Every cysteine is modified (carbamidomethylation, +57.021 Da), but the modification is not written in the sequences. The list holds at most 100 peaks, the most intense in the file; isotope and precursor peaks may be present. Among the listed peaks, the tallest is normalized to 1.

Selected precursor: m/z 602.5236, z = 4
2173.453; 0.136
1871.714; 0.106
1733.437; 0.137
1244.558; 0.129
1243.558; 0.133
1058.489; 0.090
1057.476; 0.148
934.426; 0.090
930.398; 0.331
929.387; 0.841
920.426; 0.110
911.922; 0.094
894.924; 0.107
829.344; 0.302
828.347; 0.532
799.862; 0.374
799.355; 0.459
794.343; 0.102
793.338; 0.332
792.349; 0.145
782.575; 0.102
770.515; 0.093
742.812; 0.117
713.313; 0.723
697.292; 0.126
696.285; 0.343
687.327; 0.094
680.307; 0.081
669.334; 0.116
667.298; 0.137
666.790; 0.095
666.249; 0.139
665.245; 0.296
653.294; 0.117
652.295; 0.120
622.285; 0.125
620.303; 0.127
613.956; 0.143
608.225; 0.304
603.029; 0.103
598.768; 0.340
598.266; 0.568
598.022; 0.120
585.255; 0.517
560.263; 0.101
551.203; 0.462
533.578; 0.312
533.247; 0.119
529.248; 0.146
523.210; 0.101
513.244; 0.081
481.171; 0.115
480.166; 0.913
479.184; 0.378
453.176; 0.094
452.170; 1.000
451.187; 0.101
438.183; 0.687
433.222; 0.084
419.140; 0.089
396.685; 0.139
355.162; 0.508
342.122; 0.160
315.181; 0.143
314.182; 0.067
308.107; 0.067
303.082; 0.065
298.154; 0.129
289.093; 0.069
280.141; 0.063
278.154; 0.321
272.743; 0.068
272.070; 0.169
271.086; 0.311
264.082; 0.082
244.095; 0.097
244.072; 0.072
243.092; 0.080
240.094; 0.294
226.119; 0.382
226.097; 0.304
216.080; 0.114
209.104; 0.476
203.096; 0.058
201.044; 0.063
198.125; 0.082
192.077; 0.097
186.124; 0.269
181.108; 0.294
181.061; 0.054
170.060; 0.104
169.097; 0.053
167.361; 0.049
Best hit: QCAHAGGKPQEWKTDQFCMK
P(correct): 0.99
Mods: only the fixed ones; Elemental formula: C102H155N31O31S3; Calculated mass: 2406.0667 Da; Precursor mass error: -0.6 ppm; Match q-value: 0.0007; Measured neutral mass: 2406.065 Da
Assignments:
b4-17 480.166
y7 929.387
y5 713.313
y3 438.183
precursor-17^4 598.266
y6 828.347
y4 585.255
internal-PQE 355.162
internal-AH 209.104
b5-17 551.203
y12^2 799.355
internal-PQ 226.119
b4-18 479.184
y12^2 isotope 799.862
y5-17 696.285
b8-17 793.338
y7 isotope 930.398
y2 278.154
b2-18 271.086
b6-17 608.225
y6 isotope 829.344
b7-17 665.245
b4-18^2 240.094
internal-AH-28 181.108
internal-GK 186.124
b2-17 272.070
b3-18 342.122
y8 1057.476
y8^2 529.248
b8-18 792.349
internal-WK 315.181
y15^3 613.956
b7-17 isotope 666.249
b8-18^2 396.685
b12-17^2 667.298
y9 1243.558
y9 isotope 1244.558
y5-17 isotope 697.292
y9^2 622.285
precursor-18^4 598.022
y12^3 533.247
internal-PQEWK 669.334
b4-17 isotope 481.171
y15^2 920.426
b8-17 isotope 794.343
internal-DQ 244.095
b12-18^2 666.790
b16^2 911.922
y8 isotope 1058.489
internal-PQ-28 198.125
b2 289.093
internal-AGGK 314.182
internal-FC 308.107
internal-AHA 280.141

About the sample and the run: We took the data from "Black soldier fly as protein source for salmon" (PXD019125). The biological material was derived from Salmo salar. The study tested how diets with graded levels of black soldier fly larvae meal or paste, replacing part of the protein of a fishmeal and plant protein control diet, affect gut health, immune response and the skin mucus proteome of pre-smolt Atlantic salmon. Seven diets (two controls, three larvae meal levels, two larvae paste levels) were fed to triplicate tanks for seven weeks, and skin mucus from three fish per diet was analysed by label-free proteomics. The sample was digested using trypsin. Fragmentation was carried out by HCD, with Q Exactive as the instrument.